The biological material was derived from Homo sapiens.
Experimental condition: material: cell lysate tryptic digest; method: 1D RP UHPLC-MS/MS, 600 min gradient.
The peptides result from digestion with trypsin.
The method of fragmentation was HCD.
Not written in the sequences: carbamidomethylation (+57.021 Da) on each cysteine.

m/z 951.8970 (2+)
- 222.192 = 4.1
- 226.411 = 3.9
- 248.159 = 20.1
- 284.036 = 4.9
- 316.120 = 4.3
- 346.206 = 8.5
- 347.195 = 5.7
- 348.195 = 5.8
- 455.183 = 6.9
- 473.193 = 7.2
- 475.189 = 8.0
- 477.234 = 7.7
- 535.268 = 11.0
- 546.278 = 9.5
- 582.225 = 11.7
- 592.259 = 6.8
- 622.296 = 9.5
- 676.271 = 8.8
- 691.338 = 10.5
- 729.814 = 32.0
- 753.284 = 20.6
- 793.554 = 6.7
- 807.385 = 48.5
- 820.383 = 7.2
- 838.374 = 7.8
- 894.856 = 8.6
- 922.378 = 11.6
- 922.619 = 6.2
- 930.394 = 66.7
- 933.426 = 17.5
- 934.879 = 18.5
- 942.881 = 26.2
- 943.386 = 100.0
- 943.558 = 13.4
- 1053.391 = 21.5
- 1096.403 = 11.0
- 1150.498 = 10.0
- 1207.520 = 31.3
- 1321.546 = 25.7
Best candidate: [+43.0058]-ANSEHNGPMDGQSGTETK
Match probability: 0.99
Modifications: carbamylation on the N-terminus | Precursor error: -0.8 ppm | Explained intensity: 57% | Protein: Heat shock 70 kDa protein 4L (HSPA4L, O95757) | Location: 802-819 | Protein's organism: Homo sapiens
What each peak is: precursor-NH3++ = 943.386, y8 = 807.385, y14++ = 729.814, y12 = 1207.520, precursor-H2O++ = 942.881, y13 = 1321.546, b7 = 753.284, y2 = 248.159, b5 = 582.225, y5 = 535.268, b10 = 1096.403, y11 = 1150.498, y6 = 622.296, y17++ = 894.856, b3 = 316.120